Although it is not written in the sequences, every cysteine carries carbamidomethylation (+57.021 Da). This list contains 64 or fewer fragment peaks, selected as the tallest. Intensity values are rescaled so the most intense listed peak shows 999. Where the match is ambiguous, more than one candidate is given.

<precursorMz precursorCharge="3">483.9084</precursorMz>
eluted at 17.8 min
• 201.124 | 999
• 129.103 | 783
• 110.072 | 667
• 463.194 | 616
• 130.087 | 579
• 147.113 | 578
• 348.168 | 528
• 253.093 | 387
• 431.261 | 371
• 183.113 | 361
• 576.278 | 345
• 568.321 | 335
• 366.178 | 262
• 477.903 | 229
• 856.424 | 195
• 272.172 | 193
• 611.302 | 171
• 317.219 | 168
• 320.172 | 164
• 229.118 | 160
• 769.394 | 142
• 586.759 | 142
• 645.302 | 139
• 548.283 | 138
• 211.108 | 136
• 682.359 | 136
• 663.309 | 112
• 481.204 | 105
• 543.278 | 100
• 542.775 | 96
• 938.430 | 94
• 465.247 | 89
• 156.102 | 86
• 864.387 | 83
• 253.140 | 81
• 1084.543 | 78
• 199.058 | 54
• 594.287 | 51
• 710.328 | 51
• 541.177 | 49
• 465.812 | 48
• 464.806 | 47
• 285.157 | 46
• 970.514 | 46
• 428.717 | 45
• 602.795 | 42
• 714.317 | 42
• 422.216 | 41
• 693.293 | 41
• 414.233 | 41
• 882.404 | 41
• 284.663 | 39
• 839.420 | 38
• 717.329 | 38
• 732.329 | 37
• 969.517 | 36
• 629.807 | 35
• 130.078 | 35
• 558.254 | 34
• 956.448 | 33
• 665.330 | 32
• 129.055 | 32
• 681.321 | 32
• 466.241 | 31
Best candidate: EVHDISSNHNGLK 99%
Elemental formula: C60H96N20O22
Calculated mass: 1448.7008 Da
Precursor mass error: +1.8 ppm
Intensity explained: 83%
Bond coverage: 10 of 12
Neutral mass: 1448.703 Da
Residues whose order the peaks leave open: E1-V2, G11-L12
Assigned peaks: immonium H (110.072), y1-H2O (129.103), y1-NH3 (130.087), y1 (147.113), a2 (201.124), b2-H2O (211.108), b2 (229.118), int HD (253.093), y5^2 (284.663), int NGL (285.157), y3 (317.219), b3-H2O (348.168), b3 (366.178), y4-NH3 (414.233), int HNGL (422.216), y8^2 (428.717), y4 (431.261), b4-H2O (463.194), int VHDI (465.247), precursor-H2O^3 (477.903), b4 (481.204), y10^2 (542.775), y10^2+i (543.278), b10-H2O^2 (558.254), y5 (568.321), b5-H2O (576.278), b11-H2O^2 (586.759), b5 (594.287), y11-NH3^2 (602.795), y11^2 (611.302), b6-H2O (663.309), y6-NH3 (665.330), b6 (681.321), y6 (682.359), y7 (769.394), y8 (856.424), b8-H2O (864.387), b8 (882.404), y9 (969.517), y10 (1084.543)

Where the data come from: The sample analysed here came from Homo sapiens. The peptide ions were fragmented by HCD.